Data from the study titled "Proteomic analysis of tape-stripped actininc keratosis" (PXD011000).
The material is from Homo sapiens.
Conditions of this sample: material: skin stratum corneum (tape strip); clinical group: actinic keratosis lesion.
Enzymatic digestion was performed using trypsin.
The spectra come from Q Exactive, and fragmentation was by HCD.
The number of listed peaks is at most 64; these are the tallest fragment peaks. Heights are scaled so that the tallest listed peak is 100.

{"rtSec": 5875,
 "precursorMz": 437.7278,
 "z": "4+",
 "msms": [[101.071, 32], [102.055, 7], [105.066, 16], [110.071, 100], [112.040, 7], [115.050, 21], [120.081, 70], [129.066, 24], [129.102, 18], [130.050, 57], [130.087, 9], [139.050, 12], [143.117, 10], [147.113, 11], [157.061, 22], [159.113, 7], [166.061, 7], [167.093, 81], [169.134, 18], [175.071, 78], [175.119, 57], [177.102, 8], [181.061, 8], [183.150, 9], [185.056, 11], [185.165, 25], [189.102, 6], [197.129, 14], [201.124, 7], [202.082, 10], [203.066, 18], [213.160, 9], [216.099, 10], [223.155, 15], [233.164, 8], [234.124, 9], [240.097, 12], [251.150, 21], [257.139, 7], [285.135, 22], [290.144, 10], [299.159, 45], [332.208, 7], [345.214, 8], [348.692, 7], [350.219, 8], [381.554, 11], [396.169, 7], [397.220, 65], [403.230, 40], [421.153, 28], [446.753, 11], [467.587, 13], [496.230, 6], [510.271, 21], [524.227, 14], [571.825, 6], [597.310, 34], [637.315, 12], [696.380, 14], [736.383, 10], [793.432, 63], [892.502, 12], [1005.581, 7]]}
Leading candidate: DSQQFHLVPVH(cam)LDR
ID confidence: 90%
Mods: carbamidomethylation on H11
Elemental formula: C77H118N24O23
Precursor error: +1.1 ppm
Bonds covered: 10 of 13
Neutral mass: 1746.882 Da
Ion assignments:
- 175.12: y1+
- 290.14: y2+
- 403.23: y3+
- 597.31: y4+
- 299.16: y4++
- 696.38: y5+
- 348.69: y5++
- 793.43: y6+
- 397.22: y6++
- 892.50: y7+
- 446.75: y7++
- 1005.58: y8+
- 571.83: y9++
- 381.55: y9+++
- 203.07: b2+
- 185.06: b2-H2O+
- 175.07: a2+
- 169.13: int(VP-CO)
- 185.17: int(LV-CO)
- 197.13: int(VP)
- 213.16: int(LV)
- 216.10: int(SQ)
- 223.16: int(HL-CO)
- 251.15: int(HL)
- 257.14: int(FH-CO)
- 285.14: int(FH)
- 350.22: int(HLV)
- 101.07: imm Q
- 110.07: imm H
- 120.08: imm F